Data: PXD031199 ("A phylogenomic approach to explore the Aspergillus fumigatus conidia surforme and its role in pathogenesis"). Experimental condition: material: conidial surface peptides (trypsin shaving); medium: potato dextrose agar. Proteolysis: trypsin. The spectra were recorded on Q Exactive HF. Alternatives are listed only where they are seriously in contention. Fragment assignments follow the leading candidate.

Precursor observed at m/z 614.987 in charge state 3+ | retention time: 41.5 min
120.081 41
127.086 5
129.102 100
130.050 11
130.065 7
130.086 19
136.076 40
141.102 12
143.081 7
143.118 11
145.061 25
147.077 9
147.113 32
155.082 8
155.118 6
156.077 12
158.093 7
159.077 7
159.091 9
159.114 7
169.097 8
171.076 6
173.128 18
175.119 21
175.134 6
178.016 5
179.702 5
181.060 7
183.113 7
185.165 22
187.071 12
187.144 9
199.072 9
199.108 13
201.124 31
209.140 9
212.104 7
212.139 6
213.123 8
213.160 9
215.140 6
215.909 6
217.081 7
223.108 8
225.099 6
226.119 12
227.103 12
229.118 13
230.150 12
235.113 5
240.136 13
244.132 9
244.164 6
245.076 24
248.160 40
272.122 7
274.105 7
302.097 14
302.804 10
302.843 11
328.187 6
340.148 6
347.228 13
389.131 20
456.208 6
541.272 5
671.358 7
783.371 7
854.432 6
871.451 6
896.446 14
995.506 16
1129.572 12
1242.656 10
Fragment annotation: 147.113 (y1 +K), 248.160 (y2 +T), 347.228 (y3 +V), 1129.572 (y10), 1242.656 (y11 +I), 145.061 (b2 +SG), 274.105 (b3 +E), 389.131 (b4 +D), 129.102 (y1-18), 130.086 (y1-17), 230.150 (y2-18)
Top hit: SGEDIVIEERPAAEVTK (confident)
PTMs: none; Chemical formula: C78H131N21O30; Share of listed intensity explained: 30%; Backbone bonds with an ion: 8 of 16; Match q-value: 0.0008; Residues whose order the peaks leave open: S1-G2, I5-V6, E8-E14